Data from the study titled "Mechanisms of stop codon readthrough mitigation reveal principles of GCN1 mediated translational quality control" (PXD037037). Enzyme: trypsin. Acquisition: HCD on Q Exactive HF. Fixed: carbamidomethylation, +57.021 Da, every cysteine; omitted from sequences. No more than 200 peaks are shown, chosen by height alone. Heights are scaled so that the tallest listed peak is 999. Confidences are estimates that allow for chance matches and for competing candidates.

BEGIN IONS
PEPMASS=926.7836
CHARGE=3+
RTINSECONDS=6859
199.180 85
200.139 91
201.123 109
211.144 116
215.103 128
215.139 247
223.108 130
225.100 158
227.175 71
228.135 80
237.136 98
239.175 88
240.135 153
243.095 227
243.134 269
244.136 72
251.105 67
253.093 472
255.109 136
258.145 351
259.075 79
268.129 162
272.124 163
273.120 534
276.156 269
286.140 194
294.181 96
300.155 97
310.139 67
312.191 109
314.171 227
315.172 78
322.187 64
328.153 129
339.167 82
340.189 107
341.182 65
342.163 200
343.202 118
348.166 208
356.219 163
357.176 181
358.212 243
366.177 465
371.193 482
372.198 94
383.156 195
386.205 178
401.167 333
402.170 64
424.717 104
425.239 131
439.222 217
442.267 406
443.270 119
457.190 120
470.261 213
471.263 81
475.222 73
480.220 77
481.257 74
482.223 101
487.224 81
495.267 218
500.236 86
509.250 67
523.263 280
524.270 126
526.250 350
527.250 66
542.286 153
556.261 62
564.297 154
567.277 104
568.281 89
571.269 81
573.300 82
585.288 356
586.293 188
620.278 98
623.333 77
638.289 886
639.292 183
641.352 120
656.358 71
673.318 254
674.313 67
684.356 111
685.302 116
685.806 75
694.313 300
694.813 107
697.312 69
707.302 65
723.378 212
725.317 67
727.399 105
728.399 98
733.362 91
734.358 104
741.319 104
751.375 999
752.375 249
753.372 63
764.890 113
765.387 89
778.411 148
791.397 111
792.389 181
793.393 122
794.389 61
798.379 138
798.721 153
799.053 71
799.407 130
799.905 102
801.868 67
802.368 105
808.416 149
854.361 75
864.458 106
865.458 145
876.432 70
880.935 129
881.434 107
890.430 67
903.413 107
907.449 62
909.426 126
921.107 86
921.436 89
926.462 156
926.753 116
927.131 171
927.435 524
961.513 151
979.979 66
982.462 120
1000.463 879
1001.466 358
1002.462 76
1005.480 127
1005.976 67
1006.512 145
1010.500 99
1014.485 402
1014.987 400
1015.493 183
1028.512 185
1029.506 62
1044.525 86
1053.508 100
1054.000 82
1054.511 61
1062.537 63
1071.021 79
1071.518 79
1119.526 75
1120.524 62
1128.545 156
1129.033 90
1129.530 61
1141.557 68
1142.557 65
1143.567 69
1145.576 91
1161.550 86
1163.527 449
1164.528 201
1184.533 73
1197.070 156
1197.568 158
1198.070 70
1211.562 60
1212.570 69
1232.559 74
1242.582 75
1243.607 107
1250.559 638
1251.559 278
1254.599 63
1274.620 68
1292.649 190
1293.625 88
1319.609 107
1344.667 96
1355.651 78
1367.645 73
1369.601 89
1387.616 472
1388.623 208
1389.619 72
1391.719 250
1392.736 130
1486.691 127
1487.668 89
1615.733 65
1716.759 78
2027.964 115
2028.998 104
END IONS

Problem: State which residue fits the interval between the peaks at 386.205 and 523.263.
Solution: Here the gap is 137.058, a match for histidine (H) with its residue mass of 137.059.

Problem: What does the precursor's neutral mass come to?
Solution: 2777.329 Da, from (m/z − 1.00728) × 3.

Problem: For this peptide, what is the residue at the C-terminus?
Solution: Lysine, i.e. K.

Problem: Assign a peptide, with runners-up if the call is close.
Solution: ASNIHDIPLTTEVHSYPTEFSYEK
Confidence: 99%

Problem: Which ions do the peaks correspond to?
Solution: 276.16 y2+, 439.22 y3+, 526.25 y4+, 673.32 y5+, 802.37 y6+, 903.41 y7+, 1000.46 y8+, 1163.53 y9+, 1250.56 y10+, 1387.62 y11+, 694.31 y11++, 1486.69 y12+, 1615.73 y13+, 909.43 y15++, 2027.96 y17+, 1014.49 y17++, 1071.02 y18++, 1128.55 y19++, 1197.07 y20++, 273.12 b3+, 386.21 b4+, 523.26 b5+, 638.29 b6+, 751.38 b7+, 424.72 b8++, 961.51 b9+, 481.26 b9++, 1292.65 b12+, 1391.72 b13+, 764.89 b14++, 808.42 b15++, 1053.51 b19++, 258.15 y2-H2O+, 982.46 y8-H2O+, 1232.56 y10-H2O+, 1369.60 y11-H2O+, 685.30 y11-H2O++, 1005.48 y17-H2O++, 1119.53 y19-H2O++, 255.11 b3-H2O+, 620.28 b6-H2O+, 733.36 b7-H2O+, 573.30 b11-H2O++, 799.41 b15-H2O++, 880.94 b16-H2O++, 979.98 b18-H2O++, 1161.55 b21-H2O++, 358.21 a4+, 495.27 a5+, 723.38 a7+, 921.11 prec-NH3+++, 200.14 int. NI-CO, 211.14 int. IP, 215.14 int. LT, 223.11 int. SY-CO, 225.10 int. HS, 228.14 int. NI, 237.14 int. VH, 251.11 int. SY, 253.09 int. HD, 294.18 int. PLT-H2O, 310.14 int. PTE-H2O, 312.19 int. PLT, 328.15 int. PTE, 366.18 int. IHD, 475.22 int. PTEF, 480.22 int. NIHD, 542.29 int. PLTTE, 641.35 int. PLTTEV, 725.32 int. PTEFSY, 524.27 b5+ isotope, 527.25 y4+ isotope, 639.29 b6+ isotope, 685.81 y11-H2O++ isotope, 694.81 y11++ isotope, 752.38 b7+ isotope, 753.37 b7+ 2nd isotope, 765.39 b14++ isotope, 799.91 b15-H2O++ isotope, 881.43 b16-H2O++ isotope, 921.44 prec-NH3+++ isotope, 1001.47 y8+ isotope, 1002.46 y8+ 2nd isotope, 1005.98 y17-H2O++ isotope, 1014.99 y17++ isotope, 1015.49 y17++ 2nd isotope, 1071.52 y18++ isotope, 1164.53 y9+ isotope, 1197.57 y20++ isotope, 1198.07 y20++ 2nd isotope, 1251.56 y10+ isotope, 1388.62 y11+ isotope, 1389.62 y11+ 2nd isotope